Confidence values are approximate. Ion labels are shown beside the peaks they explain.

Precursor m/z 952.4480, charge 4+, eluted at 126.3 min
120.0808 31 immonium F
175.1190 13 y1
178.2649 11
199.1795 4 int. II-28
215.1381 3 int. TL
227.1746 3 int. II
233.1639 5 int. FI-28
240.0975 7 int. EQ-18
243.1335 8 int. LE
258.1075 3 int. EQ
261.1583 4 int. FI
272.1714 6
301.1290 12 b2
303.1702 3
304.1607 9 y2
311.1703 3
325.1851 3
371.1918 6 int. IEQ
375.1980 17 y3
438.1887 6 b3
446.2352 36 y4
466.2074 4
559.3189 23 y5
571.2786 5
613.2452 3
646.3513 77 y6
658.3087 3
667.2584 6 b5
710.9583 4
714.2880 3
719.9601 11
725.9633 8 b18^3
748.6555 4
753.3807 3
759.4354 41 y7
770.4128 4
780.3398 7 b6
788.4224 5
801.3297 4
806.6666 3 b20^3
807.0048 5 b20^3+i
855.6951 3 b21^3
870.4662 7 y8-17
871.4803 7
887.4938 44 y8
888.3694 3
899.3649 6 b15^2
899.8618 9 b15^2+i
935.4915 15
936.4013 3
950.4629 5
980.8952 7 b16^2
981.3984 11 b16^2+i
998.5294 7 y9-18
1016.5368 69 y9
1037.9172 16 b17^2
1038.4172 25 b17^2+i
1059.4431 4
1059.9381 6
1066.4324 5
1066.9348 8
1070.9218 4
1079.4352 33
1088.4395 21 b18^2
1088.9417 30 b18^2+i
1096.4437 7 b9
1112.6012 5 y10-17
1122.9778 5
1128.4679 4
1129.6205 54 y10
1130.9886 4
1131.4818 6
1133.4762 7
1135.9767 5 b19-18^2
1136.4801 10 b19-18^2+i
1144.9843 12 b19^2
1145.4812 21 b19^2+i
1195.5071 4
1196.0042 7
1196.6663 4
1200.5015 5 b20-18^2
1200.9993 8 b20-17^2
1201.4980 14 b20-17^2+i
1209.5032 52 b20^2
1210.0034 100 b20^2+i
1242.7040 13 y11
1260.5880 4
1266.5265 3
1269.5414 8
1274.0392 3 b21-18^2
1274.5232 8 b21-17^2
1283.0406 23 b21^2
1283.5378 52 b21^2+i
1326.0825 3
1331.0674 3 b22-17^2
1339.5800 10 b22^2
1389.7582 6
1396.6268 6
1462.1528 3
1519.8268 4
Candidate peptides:
1. YHHNDISNDSQSHFDYNTLEFIIEQLSIAAER, very strong
Modified residues: none
Elemental formula: C167H244N46O57
Mass error: +0.5 ppm
Explained intensity: 80%
Backbone bonds with an ion: 22 of 31
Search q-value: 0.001
Protein's organism: Saccharomyces cerevisiae
Residues the ladder does not order: Y1-H2, N4-D5, S7-D9, S10-D15

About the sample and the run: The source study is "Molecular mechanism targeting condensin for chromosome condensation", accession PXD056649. The specimen is from Saccharomyces cerevisiae. Protease used: trypsin. What were the spectra measured on? Orbitrap Fusion Lumos.